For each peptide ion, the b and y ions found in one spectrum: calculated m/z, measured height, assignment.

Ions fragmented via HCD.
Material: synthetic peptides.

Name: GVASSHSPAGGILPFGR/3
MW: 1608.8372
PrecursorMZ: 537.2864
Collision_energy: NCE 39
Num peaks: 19
157.097 15 b2
175.119 24 y1
228.134 7 b3
232.140 8 y2
238.634 14 y4^2+
295.176 4 y5^2+
379.209 20 y3
476.262 100 y4
511.257 2 b12^2+
539.257 5 b6
589.346 22 y5
626.289 16 b7
702.430 3 y6
816.473 8 y8
887.510 3 y9
908.422 20 b11
984.562 17 y10
1021.506 9 b12
1071.595 7 y11

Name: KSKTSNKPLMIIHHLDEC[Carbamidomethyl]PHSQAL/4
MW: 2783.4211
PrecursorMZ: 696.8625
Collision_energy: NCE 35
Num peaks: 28
132.102 57 y1
203.139 19 y2
216.134 84 b2
331.198 9 y3
344.229 27 b3
387.727 44 b7^2+
436.253 19 b8^2+
492.795 19 b9^2+
532.309 17 b5
539.308 16 b14^3+
555.289 26 y5
558.316 26 b10^2+
614.858 27 b11^2+
646.352 100 b6
652.341 81 y6
653.796 36 y11^2+
722.325 30 y12^2+
739.929 65 b13^2+
774.447 80 b7
778.867 14 y13^2+
812.372 17 y7
835.409 17 y14^2+
900.930 39 y15^2+
941.415 23 y8
1005.998 19 y17^2+
1056.442 29 y9
1169.526 29 y10
1306.584 14 y11

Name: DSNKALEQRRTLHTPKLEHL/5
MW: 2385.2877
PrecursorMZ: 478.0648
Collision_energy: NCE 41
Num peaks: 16
132.102 50 y1
203.066 17 b2
269.161 100 y2
368.721 32 y6^2+
398.203 28 y3
419.245 7 y7^2+
471.592 5 b12^3+
511.287 41 y4
517.278 10 b13^3+
544.317 5 y9^2+
594.840 14 y10^2+
624.359 7 y15^3+
639.382 25 y5
736.435 17 y6
775.413 6 b13^2+
837.483 7 y7

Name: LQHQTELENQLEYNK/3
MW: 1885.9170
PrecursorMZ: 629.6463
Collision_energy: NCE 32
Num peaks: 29
147.113 21 y1
242.150 13 b2
261.156 51 y2
304.661 6 b5^2+
333.676 2 y5^2+
369.182 25 b6^2+
379.209 25 b3
424.219 74 y3
425.725 12 b7^2+
454.727 3 y7^2+
490.246 12 b8^2+
507.267 27 b4
547.267 16 b9^2+
553.262 90 y4
575.791 1 y9^2+
608.315 22 b5
611.297 21 b10^2+
666.346 100 y5
667.839 2 b11^2+
732.360 2 b12^2+
737.358 95 b6
794.404 24 y6
850.442 47 b7
908.447 53 y7
979.484 35 b8
1037.490 24 y8
1093.527 11 b9
1150.574 7 y9
1221.586 5 b10

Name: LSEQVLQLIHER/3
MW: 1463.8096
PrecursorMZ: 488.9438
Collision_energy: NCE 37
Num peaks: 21
175.119 31 y1
201.123 17 b2
221.114 7 y3^2+
277.656 2 y4^2+
304.162 22 y2
330.166 1 b3
334.198 3 y5^2+
398.227 3 y6^2+
441.220 73 y3
454.769 9 y7^2+
458.225 6 b4
504.303 3 y8^2+
554.305 65 y4
557.293 6 b5
667.389 77 y5
676.370 1 y11^2+
795.447 84 y6
798.436 1 b7
908.531 100 y7
1007.600 35 y8
1135.658 6 y9